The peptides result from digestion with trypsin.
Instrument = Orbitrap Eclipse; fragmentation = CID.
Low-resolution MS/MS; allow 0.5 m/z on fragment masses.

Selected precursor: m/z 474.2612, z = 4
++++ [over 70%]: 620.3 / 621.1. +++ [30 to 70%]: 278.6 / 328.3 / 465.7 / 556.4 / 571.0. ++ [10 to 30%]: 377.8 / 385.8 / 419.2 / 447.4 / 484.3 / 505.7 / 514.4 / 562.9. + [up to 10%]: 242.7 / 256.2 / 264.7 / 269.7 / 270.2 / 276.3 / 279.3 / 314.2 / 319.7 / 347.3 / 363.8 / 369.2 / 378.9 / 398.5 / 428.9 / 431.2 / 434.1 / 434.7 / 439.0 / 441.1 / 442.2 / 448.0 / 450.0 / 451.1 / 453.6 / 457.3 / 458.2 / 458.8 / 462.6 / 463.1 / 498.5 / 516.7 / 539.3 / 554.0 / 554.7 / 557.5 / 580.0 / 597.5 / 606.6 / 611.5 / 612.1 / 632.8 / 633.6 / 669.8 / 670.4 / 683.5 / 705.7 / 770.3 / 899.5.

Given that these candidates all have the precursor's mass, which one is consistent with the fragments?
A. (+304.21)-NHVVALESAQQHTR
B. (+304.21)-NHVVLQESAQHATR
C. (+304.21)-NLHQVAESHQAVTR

Answer: B

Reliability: 99%
Peak assignments:
  620.3 y11++
  571.0 y10++
  328.3 b3++
  278.6 b2++
  556.4 b2
  377.8 b4++
  385.8 y7++
  514.4 y9++
  562.9 b7++
  419.2 b1
  484.3 y4
  447.4 y12+++
  347.3 y3
  516.7 b11+++
  539.3 b2-NH3
  669.8 y12++
  557.5 b2 iso1
  770.3 y7
  899.5 y8
  276.3 y2
  683.5 y6